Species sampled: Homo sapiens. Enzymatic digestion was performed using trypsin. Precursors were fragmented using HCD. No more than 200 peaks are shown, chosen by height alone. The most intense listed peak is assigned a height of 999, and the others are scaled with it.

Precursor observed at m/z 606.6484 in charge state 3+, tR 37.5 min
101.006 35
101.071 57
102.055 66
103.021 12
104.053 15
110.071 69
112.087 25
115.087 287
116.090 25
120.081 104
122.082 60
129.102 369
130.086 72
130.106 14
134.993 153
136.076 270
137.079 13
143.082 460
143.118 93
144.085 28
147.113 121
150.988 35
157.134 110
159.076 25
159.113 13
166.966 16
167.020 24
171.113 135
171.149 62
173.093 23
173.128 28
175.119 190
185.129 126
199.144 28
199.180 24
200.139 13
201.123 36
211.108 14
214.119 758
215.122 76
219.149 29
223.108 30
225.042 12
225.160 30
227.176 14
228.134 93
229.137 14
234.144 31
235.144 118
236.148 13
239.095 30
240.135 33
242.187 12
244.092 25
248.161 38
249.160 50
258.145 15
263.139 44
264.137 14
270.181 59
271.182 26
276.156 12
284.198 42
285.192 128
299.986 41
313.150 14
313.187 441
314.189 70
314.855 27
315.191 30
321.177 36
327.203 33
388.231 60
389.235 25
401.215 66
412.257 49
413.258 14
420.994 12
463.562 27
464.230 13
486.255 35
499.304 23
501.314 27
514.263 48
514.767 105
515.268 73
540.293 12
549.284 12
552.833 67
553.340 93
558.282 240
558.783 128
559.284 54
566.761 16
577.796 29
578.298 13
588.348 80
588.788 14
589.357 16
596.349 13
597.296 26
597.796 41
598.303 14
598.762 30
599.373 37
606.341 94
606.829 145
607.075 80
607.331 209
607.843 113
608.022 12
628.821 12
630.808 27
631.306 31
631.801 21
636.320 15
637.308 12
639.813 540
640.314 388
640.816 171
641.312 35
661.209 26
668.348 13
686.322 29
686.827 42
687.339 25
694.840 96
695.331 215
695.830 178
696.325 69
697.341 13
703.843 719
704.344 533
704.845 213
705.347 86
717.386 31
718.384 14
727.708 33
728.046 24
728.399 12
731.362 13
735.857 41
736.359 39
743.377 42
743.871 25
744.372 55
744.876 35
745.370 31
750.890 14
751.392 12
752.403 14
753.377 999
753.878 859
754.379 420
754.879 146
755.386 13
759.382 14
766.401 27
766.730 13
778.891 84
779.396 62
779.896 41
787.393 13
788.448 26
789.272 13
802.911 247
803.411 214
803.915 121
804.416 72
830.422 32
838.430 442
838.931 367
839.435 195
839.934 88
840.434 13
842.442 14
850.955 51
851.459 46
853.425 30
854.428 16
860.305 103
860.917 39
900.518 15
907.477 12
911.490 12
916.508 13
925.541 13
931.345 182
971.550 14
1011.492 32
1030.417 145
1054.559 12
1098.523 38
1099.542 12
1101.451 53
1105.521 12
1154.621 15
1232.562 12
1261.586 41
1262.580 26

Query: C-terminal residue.
Arginine (R).

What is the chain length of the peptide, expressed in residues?
16 residues.

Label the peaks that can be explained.
175.12,y1
401.22,y3
486.26,y8 2+
514.77,y9 2+
558.28,y10 2+
639.81,y11 2+
703.84,y12 2+
753.38,y13 2+
802.91,y14 2+
838.43,y15 2+
143.08,b1
214.12,b2
313.19,b3
412.26,b4
540.29,y4-NH3
668.35,y5-NH3
853.43,y7-NH3
1011.49,y9-NH3
1098.52,y10-NH3
1261.59,y11-NH3
630.81,y11-H2O 2+
631.31,y11-NH3 2+
694.84,y12-H2O 2+
695.33,y12-NH3 2+
744.37,y13-H2O 2+
115.09,a1
285.19,a3
143.12,internal-AV-CO
159.08,internal-GT
171.11,internal-AV
171.15,internal-VV-CO
199.14,internal-VV
200.14,internal-VQ-CO
228.13,internal-VQ
270.18,internal-AVV
327.20,internal-VVQ
101.07,imm Q
102.06,imm E
112.09,imm R-NH3
136.08,imm Y
116.09,a1 iso1
137.08,imm Y iso1
144.09,b1 iso1
215.12,b2 iso1
229.14,internal-VQ iso1
271.18,internal-AVV iso1
314.19,b3 iso1
315.19,b3 iso2
413.26,b4 iso1
515.27,y9 2+ iso1
558.78,y10 2+ iso1
559.28,y10 2+ iso2
631.80,y11-NH3 2+ iso1
640.31,y11 2+ iso1
640.82,y11 2+ iso2
641.31,y11 2+ iso3
695.83,y12-NH3 2+ iso1
704.34,y12 2+ iso1
704.85,y12 2+ iso2
705.35,y12 2+ iso3
744.88,y13-H2O 2+ iso1
753.88,y13 2+ iso1
754.38,y13 2+ iso2
754.88,y13 2+ iso3
803.41,y14 2+ iso1
803.92,y14 2+ iso2
804.42,y14 2+ iso3
838.93,y15 2+ iso1
839.44,y15 2+ iso2
839.93,y15 2+ iso3
854.43,y7-NH3 iso1
1262.58,y11-NH3 iso1

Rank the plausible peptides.
[Carbamyl]-VAVVQYSGTGQQRPER
Match probability: 99%
Also possible: none